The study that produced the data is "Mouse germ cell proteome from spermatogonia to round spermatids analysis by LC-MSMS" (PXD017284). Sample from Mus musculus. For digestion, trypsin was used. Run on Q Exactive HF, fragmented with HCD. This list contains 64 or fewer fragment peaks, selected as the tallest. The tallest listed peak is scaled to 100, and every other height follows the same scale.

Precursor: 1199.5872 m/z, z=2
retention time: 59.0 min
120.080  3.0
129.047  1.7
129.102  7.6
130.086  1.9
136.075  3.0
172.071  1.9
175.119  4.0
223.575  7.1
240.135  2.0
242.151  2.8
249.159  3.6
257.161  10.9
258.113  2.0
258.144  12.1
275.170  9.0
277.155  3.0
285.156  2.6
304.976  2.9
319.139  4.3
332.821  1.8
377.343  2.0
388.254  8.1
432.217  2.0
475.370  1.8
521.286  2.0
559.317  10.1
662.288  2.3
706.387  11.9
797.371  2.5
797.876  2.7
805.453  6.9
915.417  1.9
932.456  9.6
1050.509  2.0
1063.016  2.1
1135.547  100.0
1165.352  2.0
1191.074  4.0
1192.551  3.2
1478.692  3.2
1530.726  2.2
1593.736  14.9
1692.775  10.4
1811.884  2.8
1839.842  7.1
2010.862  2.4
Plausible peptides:
1) YLQEQNRPYSAQDVFGNLQK [probable, 90%]
Mods: none | Calculated monoisotopic mass: 2397.1713 Da | Mass error: -4.8 ppm | Intensity explained: 53% | Bond coverage: 9 of 19 | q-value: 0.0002 | Residues the ladder does not order: Y1-L2, Q3-R7, P8-Y9, S10-Q12, G16-N17, Q19-K20
Marked peaks: 120.08 (F immonium), 129.10 (y1-H2O), 130.09 (y1-NH3), 136.08 (Y immonium), 172.07 (int GN), 242.15 (int LQ), 249.16 (a2), 257.16 (y2-H2O), 258.14 (y2-NH3), 275.17 (y2), 277.16 (b2), 285.16 (int GNL), 319.14 (int FGN), 388.25 (y3), 559.32 (y5), 706.39 (y6), 797.37 (b13^2+), 797.88 (b13^2+ 13C), 805.45 (y7), 915.42 (b7-NH3), 932.46 (b7), 1191.07 (parent-NH3^2+), 1192.55 (b9), 1478.69 (b12), 1593.74 (b13), 1692.78 (b14), 1839.84 (b15)